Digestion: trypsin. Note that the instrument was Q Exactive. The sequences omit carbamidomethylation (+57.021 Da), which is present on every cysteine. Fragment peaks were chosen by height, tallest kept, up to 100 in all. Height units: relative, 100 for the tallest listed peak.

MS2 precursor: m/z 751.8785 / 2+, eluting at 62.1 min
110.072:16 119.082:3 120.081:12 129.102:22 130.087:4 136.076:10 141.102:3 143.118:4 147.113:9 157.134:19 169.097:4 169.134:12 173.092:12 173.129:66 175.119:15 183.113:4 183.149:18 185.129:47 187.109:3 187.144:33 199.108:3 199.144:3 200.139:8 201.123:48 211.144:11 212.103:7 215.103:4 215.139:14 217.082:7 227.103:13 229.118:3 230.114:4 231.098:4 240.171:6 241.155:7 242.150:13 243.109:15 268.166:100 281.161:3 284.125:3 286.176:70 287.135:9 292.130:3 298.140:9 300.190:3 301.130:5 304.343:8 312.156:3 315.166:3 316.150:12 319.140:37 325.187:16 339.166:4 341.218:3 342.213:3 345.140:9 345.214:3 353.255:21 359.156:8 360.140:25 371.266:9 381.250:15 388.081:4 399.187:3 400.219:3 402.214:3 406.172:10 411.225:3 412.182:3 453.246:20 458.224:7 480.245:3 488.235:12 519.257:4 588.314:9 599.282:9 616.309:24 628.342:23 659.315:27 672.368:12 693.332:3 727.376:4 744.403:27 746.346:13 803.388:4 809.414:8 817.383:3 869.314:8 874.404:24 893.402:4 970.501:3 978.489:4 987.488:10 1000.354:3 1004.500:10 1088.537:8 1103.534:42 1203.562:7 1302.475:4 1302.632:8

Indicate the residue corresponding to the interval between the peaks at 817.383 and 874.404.
Measured gap 57.021 versus residue mass 57.021: a match to glycine (G).

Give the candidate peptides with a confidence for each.
TVVDTLGASPSGVHY
Confidence: very high

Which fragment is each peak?
319.140 -> y2, 659.315 -> y6, 746.346 -> y7, 817.383 -> y8, 874.404 -> y9, 987.488 -> y10, 1088.537 -> y11, 1203.562 -> y12, 1302.632 -> y13, 201.123 -> b2, 300.190 -> b3, 301.130 -> y2-H2O, 183.113 -> b2-H2O, 173.129 -> a2, 242.150 -> internal LGA, 298.140 -> internal VDT-H2O, 316.150 -> internal VDT, 110.072 -> immonium H, 136.076 -> immonium Y

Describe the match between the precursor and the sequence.
The error is +0.8 ppm relative to the theoretical m/z of 751.8779.

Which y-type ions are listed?
y2, y6, y7, y8, y9, y10, y11, y12 and y13.